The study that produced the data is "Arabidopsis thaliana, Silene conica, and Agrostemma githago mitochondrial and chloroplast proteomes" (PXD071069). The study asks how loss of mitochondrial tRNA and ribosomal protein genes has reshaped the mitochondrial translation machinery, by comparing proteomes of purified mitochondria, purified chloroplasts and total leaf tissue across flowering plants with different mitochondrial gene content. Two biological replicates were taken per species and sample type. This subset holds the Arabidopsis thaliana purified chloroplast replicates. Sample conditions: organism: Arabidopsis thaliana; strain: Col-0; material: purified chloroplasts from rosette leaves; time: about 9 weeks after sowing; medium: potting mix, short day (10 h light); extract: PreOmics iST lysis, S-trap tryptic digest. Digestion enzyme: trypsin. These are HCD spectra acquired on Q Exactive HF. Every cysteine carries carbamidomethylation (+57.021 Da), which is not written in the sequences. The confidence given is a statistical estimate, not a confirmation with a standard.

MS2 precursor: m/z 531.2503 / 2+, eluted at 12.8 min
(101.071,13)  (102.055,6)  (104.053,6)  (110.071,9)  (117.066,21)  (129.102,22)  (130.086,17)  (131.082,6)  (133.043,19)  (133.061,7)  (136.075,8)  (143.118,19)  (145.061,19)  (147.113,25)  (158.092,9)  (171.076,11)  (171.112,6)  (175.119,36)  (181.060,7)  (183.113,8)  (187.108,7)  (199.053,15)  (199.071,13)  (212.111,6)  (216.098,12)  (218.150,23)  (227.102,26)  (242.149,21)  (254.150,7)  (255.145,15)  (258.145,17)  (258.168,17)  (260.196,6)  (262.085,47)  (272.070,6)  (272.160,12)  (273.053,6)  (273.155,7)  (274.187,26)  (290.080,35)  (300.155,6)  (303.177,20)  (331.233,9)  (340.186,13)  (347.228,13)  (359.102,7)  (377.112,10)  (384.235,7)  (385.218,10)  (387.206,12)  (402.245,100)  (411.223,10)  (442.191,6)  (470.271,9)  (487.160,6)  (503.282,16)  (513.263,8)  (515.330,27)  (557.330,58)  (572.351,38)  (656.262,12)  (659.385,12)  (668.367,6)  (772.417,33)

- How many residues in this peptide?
  The peptide is 9 residues long.

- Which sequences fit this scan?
  - CESQPEIAK, 99%

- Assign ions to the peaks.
  101.07 is imm Q, 102.06 is imm E, 129.10 is y1-H2O, 130.09 is y1-NH3, 133.04 is a1, 147.11 is y1, 218.15 is y2, 262.09 is a2, 272.07 is b2-H2O, 290.08 is b2, 331.23 is y3, 340.19 is int(PEI), 359.10 is b3-H2O, 377.11 is b3, 411.22 is int(PEIA), 442.19 is int(ESQP), 487.16 is b4-H2O, 557.33 is y5, 668.37 is y6-NH3, 772.42 is y7

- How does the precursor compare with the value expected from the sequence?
  theoretical_mz=531.2502; error=+0.1 ppm.

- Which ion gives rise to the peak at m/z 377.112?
  Assignment for m/z 377.112: b3, i.e. the first 3 residues (CES), charge 1+.

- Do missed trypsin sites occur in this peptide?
  No, none.